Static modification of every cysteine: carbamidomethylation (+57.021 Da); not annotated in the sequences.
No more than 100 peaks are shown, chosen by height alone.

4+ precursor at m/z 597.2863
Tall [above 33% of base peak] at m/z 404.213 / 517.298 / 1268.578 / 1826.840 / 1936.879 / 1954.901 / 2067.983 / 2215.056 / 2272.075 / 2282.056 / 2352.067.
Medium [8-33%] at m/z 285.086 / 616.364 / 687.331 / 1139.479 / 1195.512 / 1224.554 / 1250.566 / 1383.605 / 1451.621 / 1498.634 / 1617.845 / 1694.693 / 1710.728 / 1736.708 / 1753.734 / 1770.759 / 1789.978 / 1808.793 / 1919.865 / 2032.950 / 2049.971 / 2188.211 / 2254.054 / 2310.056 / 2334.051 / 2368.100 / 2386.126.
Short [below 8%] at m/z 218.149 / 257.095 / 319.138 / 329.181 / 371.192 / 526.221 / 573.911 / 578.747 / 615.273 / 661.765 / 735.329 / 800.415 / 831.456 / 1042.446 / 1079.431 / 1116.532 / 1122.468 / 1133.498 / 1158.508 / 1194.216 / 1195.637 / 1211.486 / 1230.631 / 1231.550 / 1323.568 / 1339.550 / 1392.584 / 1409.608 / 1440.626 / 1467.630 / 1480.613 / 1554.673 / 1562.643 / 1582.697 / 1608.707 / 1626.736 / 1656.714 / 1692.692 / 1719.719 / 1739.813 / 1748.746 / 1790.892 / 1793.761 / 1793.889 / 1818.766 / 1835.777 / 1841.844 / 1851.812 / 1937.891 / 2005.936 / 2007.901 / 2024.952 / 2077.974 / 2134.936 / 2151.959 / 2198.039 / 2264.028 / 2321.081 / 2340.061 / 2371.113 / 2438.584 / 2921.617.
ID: NGFIQSLKDDPSQSTNVLGEAK, carrying a potassium ion in place of a proton (+37.956 Da) at an undetermined site - high
Protein: Immunoglobulin G-binding protein A (spa, P38507); Residues: 123-144; Species: Staphylococcus aureus
Assigned peaks:
- y2, 218.149
- b3, 319.138
- y3-H2O, 329.181
- int. LGEA, 371.192
- y4, 404.213
- y5, 517.298
- b10++, 578.747
- int. PSQSTN, 615.273
- y6, 616.364
- y8, 831.456
- b10-NH3, 1139.479
- y12, 1230.631
- b12-NH3, 1323.568
- y13, 1383.605
- b13-NH3, 1451.621
- y14-H2O, 1480.613
- y14, 1498.634
- y15-H2O, 1608.707
- y15, 1626.736
- b15, 1656.714
- y16, 1739.813
- b16-NH3, 1753.734
- b16, 1770.759
- y17, 1826.840
- b17-H2O, 1851.812
- y18-H2O, 1936.879
- y18-H2O isotope, 1937.891
- y18, 1954.901
- y19-H2O, 2049.971
- y19, 2067.983
- b20-NH3, 2151.959
- y20-NH3, 2198.039
- y20, 2215.056
- y21-H2O, 2254.054
- y21, 2272.075
- parent, 2386.126

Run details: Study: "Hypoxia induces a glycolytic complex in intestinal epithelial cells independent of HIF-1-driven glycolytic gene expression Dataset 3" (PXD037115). The sample is from Homo sapiens. Sample conditions: strain: Caco-2; material: cells. The protease used was trypsin. The instrument in this experiment was Q Exactive. Charge deconvolution was applied to those fragments whose charge was readable.